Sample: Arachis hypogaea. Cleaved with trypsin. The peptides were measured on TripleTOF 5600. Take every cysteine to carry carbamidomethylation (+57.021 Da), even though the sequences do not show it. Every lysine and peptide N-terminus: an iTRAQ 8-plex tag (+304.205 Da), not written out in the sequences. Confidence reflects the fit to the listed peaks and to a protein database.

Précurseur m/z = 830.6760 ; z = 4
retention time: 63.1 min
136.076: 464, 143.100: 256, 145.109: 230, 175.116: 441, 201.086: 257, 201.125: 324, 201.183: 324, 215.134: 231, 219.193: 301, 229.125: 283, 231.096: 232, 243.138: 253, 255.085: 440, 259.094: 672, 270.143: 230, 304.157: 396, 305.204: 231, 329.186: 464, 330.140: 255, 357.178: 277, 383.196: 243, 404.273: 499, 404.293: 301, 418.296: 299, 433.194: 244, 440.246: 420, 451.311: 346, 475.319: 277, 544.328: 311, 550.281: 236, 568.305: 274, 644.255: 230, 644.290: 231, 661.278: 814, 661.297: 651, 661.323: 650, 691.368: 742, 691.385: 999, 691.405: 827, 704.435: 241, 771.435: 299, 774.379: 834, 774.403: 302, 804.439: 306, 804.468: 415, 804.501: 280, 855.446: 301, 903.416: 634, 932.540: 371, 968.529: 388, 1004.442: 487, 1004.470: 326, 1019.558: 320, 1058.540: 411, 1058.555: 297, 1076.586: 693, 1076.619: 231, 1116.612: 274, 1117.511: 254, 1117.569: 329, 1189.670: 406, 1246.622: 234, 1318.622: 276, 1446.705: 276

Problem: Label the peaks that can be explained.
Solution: 175.116 y1; 304.157 y2; 661.297 y5; 774.379 y6; 903.416 y7; 1004.470 y8; 1117.569 y9; 1246.622 y10; 1446.705 y12; 404.273 b1; 475.319 b2; 691.385 b4; 804.468 b5; 932.540 b6; 1019.558 b7; 1076.586 b8; 1189.670 b9; 550.281 y9-H2O(2+); 357.178 int. QVE

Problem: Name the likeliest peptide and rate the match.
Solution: {"VASELQSGIVTVSAQVEAELTELPMEER": "99%"}

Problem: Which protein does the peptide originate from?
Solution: Obg-like ATPase 1 (Ahy_B03g064756, A0A445A0D4), residues 386 to 413 (other genes whose proteins hold it: 1).

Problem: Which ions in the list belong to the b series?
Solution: b1, b2, b4, b5, b6, b7, b8 and b9.